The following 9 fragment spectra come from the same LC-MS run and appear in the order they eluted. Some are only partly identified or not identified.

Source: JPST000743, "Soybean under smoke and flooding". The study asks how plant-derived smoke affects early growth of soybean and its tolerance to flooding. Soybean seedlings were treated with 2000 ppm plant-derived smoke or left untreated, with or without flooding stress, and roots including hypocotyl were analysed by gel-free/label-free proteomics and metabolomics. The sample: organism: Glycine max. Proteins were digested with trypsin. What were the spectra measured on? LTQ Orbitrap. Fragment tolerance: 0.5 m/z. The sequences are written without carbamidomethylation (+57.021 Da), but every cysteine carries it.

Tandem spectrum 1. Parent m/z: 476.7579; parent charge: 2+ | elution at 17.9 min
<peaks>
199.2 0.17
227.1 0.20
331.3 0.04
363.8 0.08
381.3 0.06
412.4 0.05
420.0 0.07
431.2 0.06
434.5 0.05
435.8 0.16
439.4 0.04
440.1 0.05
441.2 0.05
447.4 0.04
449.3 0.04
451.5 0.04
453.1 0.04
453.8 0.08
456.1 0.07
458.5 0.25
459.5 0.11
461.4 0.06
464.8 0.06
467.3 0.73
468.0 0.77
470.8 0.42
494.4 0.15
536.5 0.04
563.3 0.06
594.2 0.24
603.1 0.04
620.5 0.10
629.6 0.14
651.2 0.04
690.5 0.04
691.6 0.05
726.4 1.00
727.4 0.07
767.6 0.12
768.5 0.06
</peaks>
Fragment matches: 199.2 is a2, 227.1 is b2, 363.8 is y6^2, 468.0 is prec-18^2, 563.3 is y5, 620.5 is b5, 726.4 is y6, 727.4 is y6+i
Interpretation: LIYETASR
Estimated probability: 85%
Alternatives: none of these [15%]
Molecular formula: C42H69N11O14; Precursor mass error: -1.4 ppm; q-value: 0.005; Neutral mass: 951.501 Da

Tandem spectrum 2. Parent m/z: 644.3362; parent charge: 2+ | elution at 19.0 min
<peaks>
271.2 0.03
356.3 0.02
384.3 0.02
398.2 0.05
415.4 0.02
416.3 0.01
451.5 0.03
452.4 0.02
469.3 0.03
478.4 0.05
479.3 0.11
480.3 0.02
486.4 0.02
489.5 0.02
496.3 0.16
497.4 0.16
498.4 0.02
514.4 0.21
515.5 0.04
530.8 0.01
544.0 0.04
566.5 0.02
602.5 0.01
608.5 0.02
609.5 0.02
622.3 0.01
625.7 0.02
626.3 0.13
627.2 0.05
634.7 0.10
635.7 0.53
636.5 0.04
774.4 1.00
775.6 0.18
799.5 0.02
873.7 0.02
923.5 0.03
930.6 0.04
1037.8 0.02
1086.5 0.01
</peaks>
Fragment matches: 398.2 is b5-17, 496.3 is b6-18, 497.4 is b6-17, 498.4 is b6-17+i, 514.4 is b6, 515.5 is b6+i, 635.7 is prec-18^2, 774.4 is y8, 775.6 is y8+i, 799.5 is b9, 873.7 is y9, 930.6 is y10
Interpretation: VGSNGVPTSGSLGR
Estimated probability: 90%
Molecular formula: C52H90N18O20; Precursor mass error: -0.0 ppm; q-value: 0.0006; Neutral mass: 1286.658 Da

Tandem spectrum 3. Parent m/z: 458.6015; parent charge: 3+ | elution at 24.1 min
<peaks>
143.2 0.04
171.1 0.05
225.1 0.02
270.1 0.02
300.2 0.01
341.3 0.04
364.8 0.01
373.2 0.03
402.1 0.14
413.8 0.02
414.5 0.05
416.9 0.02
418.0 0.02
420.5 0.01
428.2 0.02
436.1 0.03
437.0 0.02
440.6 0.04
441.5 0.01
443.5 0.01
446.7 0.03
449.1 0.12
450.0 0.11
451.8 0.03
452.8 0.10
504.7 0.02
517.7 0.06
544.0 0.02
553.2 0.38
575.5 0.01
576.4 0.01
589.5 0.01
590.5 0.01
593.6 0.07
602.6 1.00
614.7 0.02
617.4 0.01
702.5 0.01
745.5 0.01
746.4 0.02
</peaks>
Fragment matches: 143.2 is a2, 402.1 is y11^3, 452.8 is prec-18^3, 544.0 is y10-18^2, 553.2 is y10^2, 593.6 is y11-18^2, 602.6 is y11^2
Interpretation: GIVANLHAEKPPK
Estimated probability: 45%
Alternatives: GLVANLHAEKPPK [45%]
Neutral mass: 1372.783 Da

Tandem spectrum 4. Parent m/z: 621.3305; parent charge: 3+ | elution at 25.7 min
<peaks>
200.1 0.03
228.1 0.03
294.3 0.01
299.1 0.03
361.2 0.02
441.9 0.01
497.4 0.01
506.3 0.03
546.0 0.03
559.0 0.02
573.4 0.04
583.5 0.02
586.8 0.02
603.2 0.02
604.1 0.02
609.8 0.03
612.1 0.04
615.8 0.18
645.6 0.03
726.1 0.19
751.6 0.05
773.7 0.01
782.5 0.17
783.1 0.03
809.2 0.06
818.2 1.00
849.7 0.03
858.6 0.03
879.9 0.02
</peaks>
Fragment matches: 200.1 is a2, 228.1 is b2, 299.1 is b3, 361.2 is y3, 506.3 is y9^2, 546.0 is y15^3, 573.4 is y5, 583.5 is y16^3, 645.6 is b12^2, 726.1 is y13^2, 751.6 is b14^2, 782.5 is y14^2, 818.2 is y15^2, 858.6 is b16^2
Interpretation: NIAIGRPEEATHPDTLK
Estimated probability: 99%
Molecular formula: C80H132N24O27; Precursor mass error: +0.2 ppm; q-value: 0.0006; Neutral mass: 1860.970 Da

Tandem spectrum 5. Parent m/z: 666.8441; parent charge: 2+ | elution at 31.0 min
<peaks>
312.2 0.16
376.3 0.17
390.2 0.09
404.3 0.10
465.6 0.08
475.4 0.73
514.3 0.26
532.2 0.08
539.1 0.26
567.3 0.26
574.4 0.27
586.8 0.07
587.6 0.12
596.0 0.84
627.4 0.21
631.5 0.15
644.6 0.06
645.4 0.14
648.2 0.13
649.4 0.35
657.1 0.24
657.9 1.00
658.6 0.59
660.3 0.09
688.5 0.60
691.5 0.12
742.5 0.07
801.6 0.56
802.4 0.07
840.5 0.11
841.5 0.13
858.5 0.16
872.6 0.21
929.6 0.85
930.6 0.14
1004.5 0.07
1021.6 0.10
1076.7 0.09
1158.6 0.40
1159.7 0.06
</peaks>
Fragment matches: 312.2 is y2, 376.3 is a5, 404.3 is b5, 465.6 is y8^2, 475.4 is y3, 514.3 is b7-18, 532.2 is b7, 539.1 is y9^2, 567.3 is y10^2, 574.4 is y4, 596.0 is y11^2, 627.4 is b8-18, 631.5 is y12^2, 645.4 is b8, 657.9 is prec-18^2, 688.5 is y5, 742.5 is b9-17, 801.6 is y6, 802.4 is y6+i, 840.5 is b10-18, 841.5 is b10-17, 858.5 is b10, 872.6 is y7, 929.6 is y8, 930.6 is y8+i, 1004.5 is b11-17, 1021.6 is b11, 1076.7 is y9, 1158.6 is b12, 1159.7 is b12+i
Interpretation: AAGGFGALNVYHR
Estimated probability: 99%
Molecular formula: C60H89N19O16; Precursor mass error: +0.1 ppm; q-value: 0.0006; Neutral mass: 1331.674 Da

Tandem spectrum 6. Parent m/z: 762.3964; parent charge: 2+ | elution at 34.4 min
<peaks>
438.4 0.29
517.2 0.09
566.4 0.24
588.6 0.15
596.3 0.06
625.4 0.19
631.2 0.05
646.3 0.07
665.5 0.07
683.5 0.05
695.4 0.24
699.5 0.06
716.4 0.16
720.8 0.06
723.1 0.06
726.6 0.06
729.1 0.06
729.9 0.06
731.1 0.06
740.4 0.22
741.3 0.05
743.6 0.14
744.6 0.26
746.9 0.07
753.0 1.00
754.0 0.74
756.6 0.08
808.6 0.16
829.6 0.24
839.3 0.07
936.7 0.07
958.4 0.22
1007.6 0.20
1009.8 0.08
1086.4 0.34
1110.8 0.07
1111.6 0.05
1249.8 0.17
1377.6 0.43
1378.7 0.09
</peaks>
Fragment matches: 438.4 is y3, 517.2 is b5, 566.4 is y4, 588.6 is b6, 695.4 is y5, 699.5 is b7-17, 716.4 is b7, 753.0 is prec-18^2, 808.6 is y6, 829.6 is b8, 936.7 is y7, 958.4 is b9, 1007.6 is y8, 1086.4 is b10, 1249.8 is b11, 1377.6 is b12, 1378.7 is b12+i
Interpretation: VAQFAAQLEQYQK
Estimated probability: 99%
Molecular formula: C69H106N18O21; Precursor mass error: +0.2 ppm; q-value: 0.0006; Neutral mass: 1522.778 Da

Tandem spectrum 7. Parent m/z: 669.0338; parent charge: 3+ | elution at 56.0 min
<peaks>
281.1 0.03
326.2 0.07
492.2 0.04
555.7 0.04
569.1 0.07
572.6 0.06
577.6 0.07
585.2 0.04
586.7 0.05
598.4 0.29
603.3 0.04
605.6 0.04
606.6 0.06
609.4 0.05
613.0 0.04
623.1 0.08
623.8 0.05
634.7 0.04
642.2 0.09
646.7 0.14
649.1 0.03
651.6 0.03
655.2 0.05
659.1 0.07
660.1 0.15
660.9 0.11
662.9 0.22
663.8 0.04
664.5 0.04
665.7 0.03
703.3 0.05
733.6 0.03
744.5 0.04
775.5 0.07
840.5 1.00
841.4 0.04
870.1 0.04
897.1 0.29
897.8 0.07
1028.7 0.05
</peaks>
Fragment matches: none
Interpretation: unidentified
Neutral mass: 2004.080 Da

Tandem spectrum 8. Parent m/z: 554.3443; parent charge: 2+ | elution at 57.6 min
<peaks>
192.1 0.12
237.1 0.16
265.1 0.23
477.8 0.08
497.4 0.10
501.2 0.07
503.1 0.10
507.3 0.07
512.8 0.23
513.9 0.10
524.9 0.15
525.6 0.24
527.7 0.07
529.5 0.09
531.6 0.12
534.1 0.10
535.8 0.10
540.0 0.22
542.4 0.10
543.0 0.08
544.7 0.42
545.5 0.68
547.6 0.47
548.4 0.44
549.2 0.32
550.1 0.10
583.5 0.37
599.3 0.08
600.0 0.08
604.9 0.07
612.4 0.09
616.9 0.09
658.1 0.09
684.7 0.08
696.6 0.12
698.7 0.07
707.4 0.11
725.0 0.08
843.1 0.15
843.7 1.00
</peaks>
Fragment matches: 237.1 is a2, 265.1 is b2, 507.3 is b4-18, 525.6 is b4, 545.5 is prec-18^2, 583.5 is y5, 696.6 is y6, 843.7 is y7
Interpretation: YTFLPILIK
Estimated probability: 90%
Molecular formula: C57H90N10O12; Precursor mass error: +0.1 ppm; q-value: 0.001; Neutral mass: 1106.674 Da

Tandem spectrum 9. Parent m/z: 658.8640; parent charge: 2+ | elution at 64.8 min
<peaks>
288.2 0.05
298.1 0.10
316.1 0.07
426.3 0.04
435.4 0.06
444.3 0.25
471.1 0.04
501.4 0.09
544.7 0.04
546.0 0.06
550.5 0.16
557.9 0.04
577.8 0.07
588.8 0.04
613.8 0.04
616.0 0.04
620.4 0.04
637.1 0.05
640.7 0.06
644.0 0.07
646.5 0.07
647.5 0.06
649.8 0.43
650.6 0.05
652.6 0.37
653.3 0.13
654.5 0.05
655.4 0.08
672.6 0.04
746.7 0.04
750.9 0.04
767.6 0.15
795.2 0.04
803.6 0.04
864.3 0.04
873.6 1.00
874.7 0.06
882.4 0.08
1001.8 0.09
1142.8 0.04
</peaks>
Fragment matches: 298.1 is b3-18, 316.1 is b3, 426.3 is b4-18, 435.4 is y3, 444.3 is b4, 501.4 is y8^2, 550.5 is y4, 557.9 is y9^2, 646.5 is y5-17, 649.8 is prec-18^2, 767.6 is b7, 873.6 is y7, 874.7 is y7+i, 1001.8 is y8, 1142.8 is b10
Interpretation: DSLQPLLDFLR
Estimated probability: 99%
Molecular formula: C60H97N15O18; Precursor mass error: -0.1 ppm; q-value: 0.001; Neutral mass: 1315.713 Da